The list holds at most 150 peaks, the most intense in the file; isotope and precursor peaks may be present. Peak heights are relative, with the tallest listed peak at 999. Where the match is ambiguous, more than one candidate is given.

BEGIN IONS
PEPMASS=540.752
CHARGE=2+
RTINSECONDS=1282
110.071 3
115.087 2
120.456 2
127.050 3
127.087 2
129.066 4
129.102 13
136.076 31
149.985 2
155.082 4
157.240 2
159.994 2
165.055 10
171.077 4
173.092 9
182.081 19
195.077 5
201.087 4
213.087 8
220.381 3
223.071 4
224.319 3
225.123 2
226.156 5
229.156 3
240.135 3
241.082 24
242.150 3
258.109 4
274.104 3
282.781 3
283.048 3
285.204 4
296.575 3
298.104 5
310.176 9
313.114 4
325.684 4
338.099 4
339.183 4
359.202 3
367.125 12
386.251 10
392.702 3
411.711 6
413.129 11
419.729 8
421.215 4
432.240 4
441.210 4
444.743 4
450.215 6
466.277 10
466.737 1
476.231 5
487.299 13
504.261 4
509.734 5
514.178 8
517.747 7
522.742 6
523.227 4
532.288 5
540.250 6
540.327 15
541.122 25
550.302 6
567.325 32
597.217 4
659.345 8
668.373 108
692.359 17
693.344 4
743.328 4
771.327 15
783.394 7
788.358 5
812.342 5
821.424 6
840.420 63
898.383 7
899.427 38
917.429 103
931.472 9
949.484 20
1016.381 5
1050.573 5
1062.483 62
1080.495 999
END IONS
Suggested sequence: [-17.0265]-QEGDTTRKY (secure, 99%)
Formula: C45H69N13O18; Share of listed intensity explained: 75%; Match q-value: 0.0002; Protein match: Nuclear receptor coactivator 2 (NCOA2, Q15596); Protein positions: 1455-1463; Taxon: Homo sapiens; Neutral mass: 1079.489 Da
Identified fragments: 182.081 y1, 310.176 y2, 466.277 y3, 567.325 y4, 668.373 y5, 783.394 y6, 840.420 y7, 241.082 b2, 298.104 b3, 413.129 b4, 514.178 b5, 771.327 b7, 899.427 b8, 450.215 b8++, 550.302 y4-NH3, 325.684 y5-H2O++, 411.711 y7-H2O++, 476.231 y8-H2O++, 223.071 b2-H2O, 597.217 b6-H2O, 441.210 b8-H2O++, 213.087 a2, 743.328 a7, 1080.495 p, 274.104 internal GDT, 359.202 internal TTR, 386.251 internal TRK, 487.299 internal TTRK, 136.076 imm Y

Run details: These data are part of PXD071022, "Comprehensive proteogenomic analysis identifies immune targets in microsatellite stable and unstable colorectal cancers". Organism: Homo sapiens. Sample details: material: primary tumor tissue (colon); clinical group: colorectal signet ring cell carcinoma; extract: HLA class I peptides (W6/32 immunoprecipitation). Keep in mind that nobody digested this sample with a protease before measuring it. Which instrument? Orbitrap Ascend.